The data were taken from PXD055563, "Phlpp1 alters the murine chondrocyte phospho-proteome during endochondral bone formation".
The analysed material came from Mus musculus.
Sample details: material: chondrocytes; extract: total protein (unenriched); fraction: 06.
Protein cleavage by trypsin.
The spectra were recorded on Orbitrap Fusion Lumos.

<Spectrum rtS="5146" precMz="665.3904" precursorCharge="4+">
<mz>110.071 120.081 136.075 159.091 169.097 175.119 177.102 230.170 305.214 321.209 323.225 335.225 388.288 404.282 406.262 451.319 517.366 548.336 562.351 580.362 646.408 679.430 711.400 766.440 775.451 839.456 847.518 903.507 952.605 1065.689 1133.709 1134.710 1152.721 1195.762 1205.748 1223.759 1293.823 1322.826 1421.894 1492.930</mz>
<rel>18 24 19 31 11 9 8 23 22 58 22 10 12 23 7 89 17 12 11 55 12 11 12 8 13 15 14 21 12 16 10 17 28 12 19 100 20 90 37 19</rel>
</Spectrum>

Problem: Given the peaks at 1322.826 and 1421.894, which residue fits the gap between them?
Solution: The gap is 99.068, which matches valine (V), residue mass 99.068.

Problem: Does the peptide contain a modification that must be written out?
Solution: Yes. The peptide carries the following: a TMTpro tag on the N-terminus, a TMTpro tag on K1 and a TMTpro tag on K16.

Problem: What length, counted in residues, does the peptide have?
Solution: 16 residues in total.

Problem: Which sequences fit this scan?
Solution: [TMTpro]-K[TMTpro]TNLSAVVAAQSNWEK[TMTpro]
Confidence: 0.95
Other candidates: none

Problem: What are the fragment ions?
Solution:
b(6)	1223.759
b(7)	1322.826
y(1)	451.319
y(2)	580.362
b(8)	1421.894
immonium W	159.091
b(5)	1152.721
tag ion	305.214
b(9)	1492.930
b(6)-H2O	1205.748
b(5)-H2O	1134.710
b(4)	1065.689
a(6)	1195.762
b(3)	952.605
y(2)-H2O	562.351
y(3)	766.440

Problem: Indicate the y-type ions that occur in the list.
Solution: y1, y2 and y3.

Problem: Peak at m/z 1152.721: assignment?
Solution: The peak at m/z 1152.721 is b(5): the first 5 residues (KTNLS), charge 1+.